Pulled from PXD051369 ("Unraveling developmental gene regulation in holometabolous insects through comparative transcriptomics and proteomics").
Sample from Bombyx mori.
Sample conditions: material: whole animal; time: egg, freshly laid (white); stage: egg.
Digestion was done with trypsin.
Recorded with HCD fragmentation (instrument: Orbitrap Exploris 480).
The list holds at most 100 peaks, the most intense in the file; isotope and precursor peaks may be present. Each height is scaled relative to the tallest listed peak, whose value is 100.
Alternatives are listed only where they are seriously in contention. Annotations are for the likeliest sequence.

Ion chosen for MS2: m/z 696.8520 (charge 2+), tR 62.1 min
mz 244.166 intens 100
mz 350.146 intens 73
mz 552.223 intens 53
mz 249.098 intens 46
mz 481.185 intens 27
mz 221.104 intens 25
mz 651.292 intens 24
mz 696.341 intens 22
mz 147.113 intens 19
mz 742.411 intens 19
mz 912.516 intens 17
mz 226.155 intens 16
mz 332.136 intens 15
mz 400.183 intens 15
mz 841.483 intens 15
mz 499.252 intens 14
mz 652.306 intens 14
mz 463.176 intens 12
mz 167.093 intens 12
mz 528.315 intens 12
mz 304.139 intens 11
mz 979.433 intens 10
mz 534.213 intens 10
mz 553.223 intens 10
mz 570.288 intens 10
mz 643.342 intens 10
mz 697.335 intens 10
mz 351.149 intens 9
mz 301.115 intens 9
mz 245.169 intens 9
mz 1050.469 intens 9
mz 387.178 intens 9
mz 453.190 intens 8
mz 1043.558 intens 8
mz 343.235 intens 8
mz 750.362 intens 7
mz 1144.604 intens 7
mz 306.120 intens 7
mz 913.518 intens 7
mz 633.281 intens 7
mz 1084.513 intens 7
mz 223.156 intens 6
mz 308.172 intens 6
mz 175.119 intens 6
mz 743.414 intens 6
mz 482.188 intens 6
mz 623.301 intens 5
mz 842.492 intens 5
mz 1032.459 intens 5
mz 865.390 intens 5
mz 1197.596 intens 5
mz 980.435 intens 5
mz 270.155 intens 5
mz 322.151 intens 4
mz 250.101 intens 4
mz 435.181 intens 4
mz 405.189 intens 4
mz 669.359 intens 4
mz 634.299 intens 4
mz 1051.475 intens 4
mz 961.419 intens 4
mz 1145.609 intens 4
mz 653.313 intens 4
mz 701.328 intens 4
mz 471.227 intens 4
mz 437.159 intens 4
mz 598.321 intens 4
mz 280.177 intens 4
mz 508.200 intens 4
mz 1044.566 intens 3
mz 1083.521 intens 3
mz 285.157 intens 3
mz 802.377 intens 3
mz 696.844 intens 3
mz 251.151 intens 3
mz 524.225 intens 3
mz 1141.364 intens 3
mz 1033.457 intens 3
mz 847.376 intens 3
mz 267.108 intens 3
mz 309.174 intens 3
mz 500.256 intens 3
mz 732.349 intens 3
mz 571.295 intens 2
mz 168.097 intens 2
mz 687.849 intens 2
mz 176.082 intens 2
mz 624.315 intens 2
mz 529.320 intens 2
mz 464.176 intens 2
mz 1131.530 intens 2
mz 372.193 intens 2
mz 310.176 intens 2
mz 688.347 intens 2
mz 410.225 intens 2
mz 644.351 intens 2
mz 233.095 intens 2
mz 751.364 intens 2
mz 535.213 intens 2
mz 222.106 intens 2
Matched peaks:
- 244.166: y2
- 350.146: b3
- 552.223: b5
- 249.098: b2
- 481.185: b4
- 221.104: a2
- 651.292: b6
- 147.113: y1
- 742.411: y8
- 912.516: y10
- 226.155: y2-18
- 332.136: b3-18
- 841.483: y9
- 463.176: b4-18
- 528.315: y6
- 979.433: b10
- 534.213: b5-18
- 553.223: b5+i
- 643.342: y7
- 351.149: b3+i
- 301.115: int(DGGA)
- 245.169: y2+i
- 1050.469: b11
- 453.190: b9-17^2
- 1043.558: y11
- 343.235: y3
- 750.362: b7
- 1144.604: y12
- 913.518: y10+i
- 633.281: b6-18
- 743.414: y8+i
- 482.188: b4+i
- 623.301: a6
- 842.492: y9+i
- 1032.459: b11-18
- 865.390: b8
- 980.435: b10+i
- 322.151: a3
- 250.101: b2+i
- 1051.475: b11+i
- 961.419: b10-18
- 1145.609: y12+i
- 1044.566: y11+i
- 285.157: int(GGAV)
- 1033.457: b11-18+i
- 847.376: b8-18
- 732.349: b7-18
- 687.849: parent-18^2
- 529.320: y6+i
- 464.176: b4-18+i
- 1131.530: b12-18
- 688.347: parent-18^2+i
- 644.351: y7+i
- 233.095: int(TM)
- 751.364: b7+i
- 535.213: b5-18+i
- 222.106: a2+i
Matches:
  [-17.0265]-QHTMAVVDGGAVPK 99%
Molecular formula: C60H97N17O19S; Cleavages seen: 11 of 13; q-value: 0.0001; Organism: Bombyx mori; Neutral mass: 1391.689 Da